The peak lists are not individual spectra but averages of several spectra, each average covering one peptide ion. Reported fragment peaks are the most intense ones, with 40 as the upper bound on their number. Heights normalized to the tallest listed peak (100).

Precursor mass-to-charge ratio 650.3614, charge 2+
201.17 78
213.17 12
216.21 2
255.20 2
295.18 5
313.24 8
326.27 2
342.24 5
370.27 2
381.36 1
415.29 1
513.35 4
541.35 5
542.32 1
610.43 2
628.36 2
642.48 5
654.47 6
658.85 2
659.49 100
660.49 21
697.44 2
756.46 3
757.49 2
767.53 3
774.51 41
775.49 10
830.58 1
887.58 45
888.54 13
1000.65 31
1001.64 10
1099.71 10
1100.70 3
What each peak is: 659.49 = y6, 201.17 = b2, 887.58 = y8, 774.51 = y7, 1000.65 = y9, 660.49 = y6+i, 888.54 = y8+i, 775.49 = y7+i, 1099.71 = y10, 1001.64 = y9+i, 541.35 = y10-H2O^2, 642.48 = y6-NH3, 1100.70 = y10+i, 756.46 = y7-H2O, 216.21 = y2-H2O
Top candidate: AEVLLDPNTLSK (confidence 0.90)
Elemental formula: C57H98N14O20
Theoretical neutral mass: 1298.7082 Da
Bond coverage: 5 of 11
Order not shown by the fragments: A1-E2, P7-K12

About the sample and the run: The biological source of the sample is Zea mays. The fragmentation method was HCD. Fragment tolerance: 0.5 m/z.